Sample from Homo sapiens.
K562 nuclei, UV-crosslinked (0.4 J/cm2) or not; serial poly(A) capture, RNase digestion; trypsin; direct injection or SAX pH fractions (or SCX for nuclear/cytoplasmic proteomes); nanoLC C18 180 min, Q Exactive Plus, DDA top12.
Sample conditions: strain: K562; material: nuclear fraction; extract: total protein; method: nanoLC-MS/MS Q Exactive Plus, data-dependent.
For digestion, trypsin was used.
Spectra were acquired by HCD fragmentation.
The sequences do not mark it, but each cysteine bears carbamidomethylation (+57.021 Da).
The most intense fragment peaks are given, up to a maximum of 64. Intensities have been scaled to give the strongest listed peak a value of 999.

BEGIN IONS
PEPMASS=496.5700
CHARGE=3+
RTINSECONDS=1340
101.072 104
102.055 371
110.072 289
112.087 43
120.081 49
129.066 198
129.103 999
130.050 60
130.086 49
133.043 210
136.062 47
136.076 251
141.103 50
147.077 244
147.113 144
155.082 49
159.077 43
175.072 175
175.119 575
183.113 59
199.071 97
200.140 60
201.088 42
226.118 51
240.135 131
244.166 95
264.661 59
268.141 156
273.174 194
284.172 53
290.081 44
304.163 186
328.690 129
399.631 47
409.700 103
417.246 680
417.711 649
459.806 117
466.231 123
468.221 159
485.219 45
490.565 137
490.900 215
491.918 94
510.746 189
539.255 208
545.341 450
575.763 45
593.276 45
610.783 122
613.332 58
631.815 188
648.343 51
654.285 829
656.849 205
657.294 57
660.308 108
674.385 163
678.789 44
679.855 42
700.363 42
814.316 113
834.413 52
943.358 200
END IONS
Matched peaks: 175.119 (y1) | 304.163 (y2) | 417.246 (y3) | 545.341 (y4) | 273.174 (y4^2) | 674.385 (y5) | 834.413 (y6) | 417.711 (y6^2) | 510.746 (y8^2) | 610.783 (y10^2) | 268.141 (b2) | 468.221 (b4) | 539.255 (b5) | 654.285 (b6) | 814.316 (b7) | 943.358 (b8) | 657.294 (b11^2) | 264.661 (y4-17^2) | 328.690 (y5-18^2) | 490.565 (parent-18^3) | 201.088 (internal AE) | 290.081 (internal CE) | 101.072 (Q immonium) | 102.055 (E immonium) | 112.087 (R-17 immonium) | 133.043 (C(cam) immonium) | 490.900 (parent-18^3+i)
Peptide call: (pyro)-QRAEADCEKLER
Probability correct: 99%
Other contenders: nothing close
Mods: cyclisation to pyroglutamate on the N-terminus | Chemical formula: C59H98N20O23S | Calculated mass: 1486.6834 Da | Precursor error: +3.2 ppm | Backbone bonds with an ion: 9 of 11 | Protein: Rac GTPase-activating protein 1 (RACGAP1, Q9H0H5) | Location: 87-98 | Order not shown by the fragments: Q1-R2, A3-E4